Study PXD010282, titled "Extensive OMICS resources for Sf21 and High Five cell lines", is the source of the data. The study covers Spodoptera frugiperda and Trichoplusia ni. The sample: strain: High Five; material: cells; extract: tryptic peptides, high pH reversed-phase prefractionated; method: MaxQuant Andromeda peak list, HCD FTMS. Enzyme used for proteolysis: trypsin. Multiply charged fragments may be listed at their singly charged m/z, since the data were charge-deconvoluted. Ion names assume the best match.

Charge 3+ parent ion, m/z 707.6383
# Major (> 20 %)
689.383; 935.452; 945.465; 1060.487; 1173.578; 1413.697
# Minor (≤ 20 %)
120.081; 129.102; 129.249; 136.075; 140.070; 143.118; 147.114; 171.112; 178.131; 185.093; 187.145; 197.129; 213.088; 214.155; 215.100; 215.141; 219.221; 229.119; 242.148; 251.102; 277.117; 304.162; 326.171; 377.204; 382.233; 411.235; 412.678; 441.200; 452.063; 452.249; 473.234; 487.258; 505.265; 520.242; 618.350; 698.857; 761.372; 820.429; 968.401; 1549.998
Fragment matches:
m/z 147.114: y1
m/z 377.204: y3
m/z 505.265: y4
m/z 618.350: y5
m/z 689.383: y6
m/z 820.429: y7
m/z 935.452: y8
m/z 129.102: y1-H2O
m/z 487.258: y4-H2O
m/z 213.088: b2-H2O
m/z 326.171: b3-H2O
m/z 441.200: b4-H2O
m/z 136.075: Imm-Y
Likeliest peptide: ETLDYSDNTM[Oxidation]DMAIQTEK - highly likely, 90%
Mods: oxidation on M10
Formula: C86H137N21O37S2
Calculated mass: 2119.8926 Da
Precursor error: +0.2 ppm
Matched intensity: 31%
Backbone bonds with an ion: 7 of 17
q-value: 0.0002
Order not fixed by the main ion series: E1-M10, T16-E17